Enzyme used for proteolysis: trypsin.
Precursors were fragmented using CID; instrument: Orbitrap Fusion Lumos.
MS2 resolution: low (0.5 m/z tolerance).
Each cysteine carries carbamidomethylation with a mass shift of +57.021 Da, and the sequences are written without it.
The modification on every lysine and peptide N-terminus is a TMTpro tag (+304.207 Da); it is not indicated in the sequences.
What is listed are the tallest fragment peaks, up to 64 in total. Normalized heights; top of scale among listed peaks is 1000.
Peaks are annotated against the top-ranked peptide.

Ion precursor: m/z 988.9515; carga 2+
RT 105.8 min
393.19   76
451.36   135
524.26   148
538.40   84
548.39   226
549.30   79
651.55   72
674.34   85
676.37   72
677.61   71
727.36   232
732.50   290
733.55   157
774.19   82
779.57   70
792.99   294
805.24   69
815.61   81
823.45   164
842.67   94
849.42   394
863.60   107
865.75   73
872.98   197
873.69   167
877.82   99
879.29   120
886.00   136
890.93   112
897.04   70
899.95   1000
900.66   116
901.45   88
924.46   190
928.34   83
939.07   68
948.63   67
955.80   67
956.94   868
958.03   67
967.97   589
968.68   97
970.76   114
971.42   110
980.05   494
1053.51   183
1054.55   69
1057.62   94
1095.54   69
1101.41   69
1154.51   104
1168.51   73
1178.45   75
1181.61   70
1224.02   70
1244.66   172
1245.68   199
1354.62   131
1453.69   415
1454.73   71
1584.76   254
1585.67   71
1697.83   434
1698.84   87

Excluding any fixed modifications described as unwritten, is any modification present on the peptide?
No reportable modification.

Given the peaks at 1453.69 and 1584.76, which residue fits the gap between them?
Peak-to-peak difference 131.07; matches methionine (M), residue mass 131.04.

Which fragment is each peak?
- y3 +LTC, 393.19
- y4 +M, 524.26
- y10, 1154.51
- b5, 823.45
- b10, 1354.62
- b11 +V, 1453.69
- b12 +M, 1584.76
- b13 +L, 1697.83
- b6 or y8, 924.46
- b7 or y9, 1053.51
- p-H2O^2, 980.05
- b11+i, 1454.73
- b13+i, 1698.84

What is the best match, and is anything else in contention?
SGTSWTEGDEVMLTC, firm

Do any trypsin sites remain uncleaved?
No, none.

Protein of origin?
Basal cell adhesion molecule (Bcam, Q9ESS6), residues 454 to 468.

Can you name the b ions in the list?
b5, b10, b11, b12 and b13.